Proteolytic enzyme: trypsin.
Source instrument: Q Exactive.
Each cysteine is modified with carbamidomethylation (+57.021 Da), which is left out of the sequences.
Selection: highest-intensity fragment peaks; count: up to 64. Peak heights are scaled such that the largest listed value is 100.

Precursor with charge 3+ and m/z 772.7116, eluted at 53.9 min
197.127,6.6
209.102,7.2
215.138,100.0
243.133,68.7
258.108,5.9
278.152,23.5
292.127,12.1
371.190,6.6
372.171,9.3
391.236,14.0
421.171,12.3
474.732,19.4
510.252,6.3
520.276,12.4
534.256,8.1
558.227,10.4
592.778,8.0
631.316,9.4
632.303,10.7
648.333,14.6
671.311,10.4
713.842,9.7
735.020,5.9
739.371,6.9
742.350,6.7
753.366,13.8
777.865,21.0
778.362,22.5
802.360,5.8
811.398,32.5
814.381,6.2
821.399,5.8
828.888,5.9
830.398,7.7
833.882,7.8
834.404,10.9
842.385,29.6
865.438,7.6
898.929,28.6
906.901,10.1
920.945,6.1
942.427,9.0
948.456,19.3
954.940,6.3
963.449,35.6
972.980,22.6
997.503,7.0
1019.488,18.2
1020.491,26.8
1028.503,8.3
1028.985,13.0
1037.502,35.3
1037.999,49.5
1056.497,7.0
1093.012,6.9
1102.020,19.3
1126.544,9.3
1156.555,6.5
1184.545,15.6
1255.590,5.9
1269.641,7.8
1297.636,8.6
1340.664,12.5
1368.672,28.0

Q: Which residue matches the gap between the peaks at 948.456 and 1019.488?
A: Spacing 71.032 -> alanine (A), residue mass 71.037.

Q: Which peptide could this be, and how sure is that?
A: LEESQSRPEGALAHYQELMK
Certainty: 99%

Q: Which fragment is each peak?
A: 209.102 int AH, 215.138 a2, 243.133 b2, 258.108 int QE, 278.152 y2, 292.127 int YQ, 371.190 int QEL, 372.171 b3, 391.236 y3, 421.171 int YQE, 474.732 y7++, 510.252 y8++, 520.276 y4, 534.256 int YQEL, 558.227 int HYQE, 592.778 b11++, 631.316 y5-NH3, 648.333 y5, 735.020 y19+++, 753.366 b14++, 811.398 y6, 830.398 b7, 865.438 y15++, 898.929 b16++, 920.945 y16-NH3++, 948.456 y7, 954.940 b17-NH3++, 963.449 b17++, 972.980 y17++, 1019.488 y8, 1028.503 y18-H2O++, 1028.985 y18-NH3++, 1037.502 y18++, 1037.999 y18++ isotope, 1056.497 b9, 1093.012 y19-H2O++, 1102.020 y19++, 1156.555 a11, 1184.545 b11, 1269.641 a12, 1297.636 b12, 1368.672 b13